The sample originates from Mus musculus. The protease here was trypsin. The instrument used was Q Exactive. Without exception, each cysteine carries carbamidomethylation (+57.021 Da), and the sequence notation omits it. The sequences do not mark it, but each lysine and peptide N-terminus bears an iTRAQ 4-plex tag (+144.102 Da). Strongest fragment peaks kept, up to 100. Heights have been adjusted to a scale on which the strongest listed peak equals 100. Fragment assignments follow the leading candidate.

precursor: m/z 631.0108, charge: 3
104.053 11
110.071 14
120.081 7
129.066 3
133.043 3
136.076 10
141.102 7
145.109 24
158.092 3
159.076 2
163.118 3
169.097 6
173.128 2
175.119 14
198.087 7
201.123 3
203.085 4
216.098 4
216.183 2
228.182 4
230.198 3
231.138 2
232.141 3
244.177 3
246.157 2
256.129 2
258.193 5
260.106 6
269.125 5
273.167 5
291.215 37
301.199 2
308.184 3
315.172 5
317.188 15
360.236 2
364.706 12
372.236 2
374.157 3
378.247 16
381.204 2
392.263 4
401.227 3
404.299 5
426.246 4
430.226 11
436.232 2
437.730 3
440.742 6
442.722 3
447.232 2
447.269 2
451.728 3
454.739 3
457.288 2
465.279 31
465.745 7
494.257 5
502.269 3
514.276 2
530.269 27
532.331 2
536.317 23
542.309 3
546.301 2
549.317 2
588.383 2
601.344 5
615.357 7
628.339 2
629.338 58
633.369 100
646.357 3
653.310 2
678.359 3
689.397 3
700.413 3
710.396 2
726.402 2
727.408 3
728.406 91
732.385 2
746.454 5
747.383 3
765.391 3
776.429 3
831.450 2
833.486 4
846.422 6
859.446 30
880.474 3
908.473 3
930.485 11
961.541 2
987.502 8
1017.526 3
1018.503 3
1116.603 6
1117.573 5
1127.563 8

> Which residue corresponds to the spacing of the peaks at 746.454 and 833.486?
The gap amounts to 87.032; the matching residue is serine (S) at residue mass 87.032.

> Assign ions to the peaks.
mz,ion
291.215,y1+ +K
378.247,y2+ +S
465.279,y3+ +S
536.317,y4+ +A
633.369,y5+ +P
317.188,y5++
746.454,y6+ +L
833.486,y7+ +S
961.541,y9+ +GA
273.167,b1+ +Q
401.227,b2+ +Q
530.269,b3+ +E
629.338,b4+ +V
728.406,b5+ +V
859.446,b6+ +M
930.485,b7+ +A
987.502,b8+ +G
360.236,y2-H2O+
447.269,y3-H2O+
615.357,y5-H2O+
308.184,y5-H2O++
710.396,b5-H2O+
1127.563,b10-H2O+
502.269,a3+
601.344,a4+
700.413,a5+
831.450,a6+
129.066,int. AG
141.102,int. PA-CO
159.076,int. AS
169.097,int. PA
173.128,int. SL-CO
198.087,int. GAS-H2O
201.123,int. SL
203.085,int. MA
216.098,int. GAS
256.129,int. PAS
260.106,int. MAG
104.053,imm M
145.109,tag ion

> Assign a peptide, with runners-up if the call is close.
* QQEVVMAGASLPASSK | firm, 99%

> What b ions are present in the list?
b1, b2, b3, b4, b5, b6, b7 and b8.